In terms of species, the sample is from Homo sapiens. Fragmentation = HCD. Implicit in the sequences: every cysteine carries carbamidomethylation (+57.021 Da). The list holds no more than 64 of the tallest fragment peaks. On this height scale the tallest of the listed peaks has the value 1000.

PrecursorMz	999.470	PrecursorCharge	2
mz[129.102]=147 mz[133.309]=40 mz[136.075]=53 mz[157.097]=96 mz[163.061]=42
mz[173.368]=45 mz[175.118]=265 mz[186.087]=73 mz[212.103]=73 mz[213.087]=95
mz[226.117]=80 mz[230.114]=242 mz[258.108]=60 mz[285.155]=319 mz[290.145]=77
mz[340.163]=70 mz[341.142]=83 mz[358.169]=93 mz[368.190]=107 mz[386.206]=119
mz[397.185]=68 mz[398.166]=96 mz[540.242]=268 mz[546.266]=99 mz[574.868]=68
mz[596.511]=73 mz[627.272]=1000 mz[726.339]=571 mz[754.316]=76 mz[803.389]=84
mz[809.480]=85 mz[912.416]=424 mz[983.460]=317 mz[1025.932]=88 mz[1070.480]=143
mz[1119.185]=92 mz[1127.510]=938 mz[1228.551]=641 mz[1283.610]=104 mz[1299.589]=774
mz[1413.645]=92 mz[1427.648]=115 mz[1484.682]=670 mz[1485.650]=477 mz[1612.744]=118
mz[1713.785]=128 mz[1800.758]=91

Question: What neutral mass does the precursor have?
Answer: The m/z less the proton mass (1.00728), all multiplied by 2, is 1996.925 Da.

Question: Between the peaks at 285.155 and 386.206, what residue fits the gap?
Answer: The gap equals 101.051 and corresponds to threonine (T), which has a residue mass of 101.048.

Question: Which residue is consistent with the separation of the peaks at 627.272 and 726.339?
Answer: Between the peaks lies a gap of 99.067, matching valine (V), for which the residue mass is 99.068.

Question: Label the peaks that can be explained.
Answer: [(175.118, "y_1 +R"), (290.145, "y_2 +D"), (540.242, "y_4 +SY"), (627.272, "y_5 +S"), (726.339, "y_6 +V"), (912.416, "y_7 +W"), (983.460, "y_8 +A"), (1070.480, "y_9 +S"), (1127.510, "y_10 +G"), (1228.551, "y_11 +T"), (1299.589, "y_12 +A"), (1427.648, "y_13 +Q"), (1484.682, "y_14 +G"), (1612.744, "y_15 +Q"), (1713.785, "y_16 +T"), (157.097, "b_2 +GV"), (285.155, "b_3 +Q"), (386.206, "b_4 +T"), (368.190, "b_4-H2O"), (129.102, "a_2"), (186.087, "int. QG"), (212.103, "int. QT-H2O"), (230.114, "int. QT"), (340.163, "int. QTQ-H2O"), (358.169, "int. QTQ"), (136.075, "imm(Y)")]

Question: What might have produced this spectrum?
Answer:
1) GVQTQGQATGSAWVSSYDR | 99%

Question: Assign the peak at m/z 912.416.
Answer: Identity of m/z 912.416: y_7 - the last 7 residues (WVSSYDR), charge 1+.

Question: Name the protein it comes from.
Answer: Cornulin (CRNN, Q9UBG3), residues 151 to 169.

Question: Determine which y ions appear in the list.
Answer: y1, y2, y4, y5, y6, y7, y8, y9, y10, y11, y12, y13, y14, y15 and y16.